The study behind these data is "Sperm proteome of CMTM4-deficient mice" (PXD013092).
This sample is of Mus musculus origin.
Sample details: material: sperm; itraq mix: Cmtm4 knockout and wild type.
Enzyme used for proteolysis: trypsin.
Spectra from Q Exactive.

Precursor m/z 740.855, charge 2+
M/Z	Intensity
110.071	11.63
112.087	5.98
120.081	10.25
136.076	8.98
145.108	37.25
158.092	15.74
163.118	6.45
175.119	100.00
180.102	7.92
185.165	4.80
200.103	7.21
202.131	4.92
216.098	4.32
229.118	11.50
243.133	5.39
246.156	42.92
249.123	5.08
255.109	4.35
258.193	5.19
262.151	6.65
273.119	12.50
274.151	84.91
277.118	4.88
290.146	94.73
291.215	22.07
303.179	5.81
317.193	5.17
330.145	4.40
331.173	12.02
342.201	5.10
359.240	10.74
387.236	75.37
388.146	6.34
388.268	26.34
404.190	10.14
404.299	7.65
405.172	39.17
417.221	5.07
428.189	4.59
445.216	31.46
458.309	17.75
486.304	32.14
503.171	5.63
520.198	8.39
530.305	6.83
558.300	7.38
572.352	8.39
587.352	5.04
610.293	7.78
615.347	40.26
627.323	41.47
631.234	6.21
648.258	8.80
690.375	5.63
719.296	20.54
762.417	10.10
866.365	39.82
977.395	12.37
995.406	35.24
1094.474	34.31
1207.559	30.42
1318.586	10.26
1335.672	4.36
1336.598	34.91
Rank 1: [iTRAQ4plex]-ELVEFAQDDDR, 0.99
Mods: an iTRAQ 4-plex tag on the N-terminus | Elemental formula: C60[13C]3H97N16[15N]O24 | Share of listed intensity explained: 73% | Cleavages seen: 10 of 10 | Source protein: Clathrin interactor 1 (Clint1, Q99KN9) | Residues: 142-152 | Neutral mass: 1479.695 Da
Ions assigned: 112.087: R-NH3 immonium, 120.081: F immonium, 145.108: tag ion, 158.092: y1-NH3, 175.119: y1, 200.103: int(AQ), 229.118: int(VE), 246.156: a1, 249.123: int(EF-CO), 273.119: y2-NH3, 274.151: b1, 277.118: int(EF), 290.146: y2, 342.201: int(LVE), 359.240: a2, 387.236: b2, 388.146: y3-NH3, 405.172: y3, 458.309: a3, 486.304: b3, 503.171: y4-NH3, 520.198: y4, 587.352: a4, 615.347: b4, 631.234: y5-NH3, 648.258: y5, 719.296: y6, 762.417: b5, 866.365: y7, 977.395: y8-H2O, 995.406: y8, 1094.474: y9, 1207.559: y10